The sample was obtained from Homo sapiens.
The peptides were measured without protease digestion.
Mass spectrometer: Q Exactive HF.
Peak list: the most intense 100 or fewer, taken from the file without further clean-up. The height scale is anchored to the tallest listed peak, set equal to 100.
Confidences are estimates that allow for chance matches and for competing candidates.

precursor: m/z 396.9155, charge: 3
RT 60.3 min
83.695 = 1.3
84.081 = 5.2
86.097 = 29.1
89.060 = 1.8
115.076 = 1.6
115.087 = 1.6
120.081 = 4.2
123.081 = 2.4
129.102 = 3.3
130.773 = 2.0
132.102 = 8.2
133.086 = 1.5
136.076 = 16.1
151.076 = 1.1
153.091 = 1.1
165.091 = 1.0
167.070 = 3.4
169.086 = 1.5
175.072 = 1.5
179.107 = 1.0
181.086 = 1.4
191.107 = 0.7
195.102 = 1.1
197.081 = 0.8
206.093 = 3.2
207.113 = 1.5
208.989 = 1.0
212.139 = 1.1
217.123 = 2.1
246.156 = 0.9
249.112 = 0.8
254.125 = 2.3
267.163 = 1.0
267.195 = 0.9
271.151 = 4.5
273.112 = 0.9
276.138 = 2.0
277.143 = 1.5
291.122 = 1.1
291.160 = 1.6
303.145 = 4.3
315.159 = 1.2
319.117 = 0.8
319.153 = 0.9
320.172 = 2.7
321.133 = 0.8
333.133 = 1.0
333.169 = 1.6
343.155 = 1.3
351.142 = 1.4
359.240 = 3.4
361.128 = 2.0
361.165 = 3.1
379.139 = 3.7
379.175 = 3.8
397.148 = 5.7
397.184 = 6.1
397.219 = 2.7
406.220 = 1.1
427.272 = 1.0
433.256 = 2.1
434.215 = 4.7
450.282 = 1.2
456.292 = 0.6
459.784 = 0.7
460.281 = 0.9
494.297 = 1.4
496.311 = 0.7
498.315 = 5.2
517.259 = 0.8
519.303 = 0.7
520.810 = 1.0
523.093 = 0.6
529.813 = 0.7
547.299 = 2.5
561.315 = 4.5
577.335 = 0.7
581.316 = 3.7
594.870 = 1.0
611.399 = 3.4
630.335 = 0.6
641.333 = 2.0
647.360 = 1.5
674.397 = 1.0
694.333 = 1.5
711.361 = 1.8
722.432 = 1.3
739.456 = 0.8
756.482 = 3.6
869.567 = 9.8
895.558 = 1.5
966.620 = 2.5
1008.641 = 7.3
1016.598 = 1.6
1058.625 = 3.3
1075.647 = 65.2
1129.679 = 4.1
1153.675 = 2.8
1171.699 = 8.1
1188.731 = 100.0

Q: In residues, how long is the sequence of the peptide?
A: Number of residues: 9.

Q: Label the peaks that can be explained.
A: y1 +L 132.102, y3 +AR 359.240, y6 +QLR 756.482, y7 +L 869.567, b2 +YR 320.172, b3 +L 433.256, b4 +Q 561.315, b5 +L 674.397, y4-NH3 498.315, y5-NH3 611.399, y6-NH3 739.456, y8-NH3 1008.641, b2-NH3 303.145, b8-NH3++ 520.810, parent++ 594.870, parent 1188.731, imm. L/I 86.097, imm. Y 136.076

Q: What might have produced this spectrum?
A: {"YRLQLRARL": "very high, 99%"}
Likely also present: NRYIM[+15.9949]KSFL/3 at m/z 396.55, with b2 271.151, b3 434.215, y4 494.297, b4 547.299, y5 641.333, b5 694.333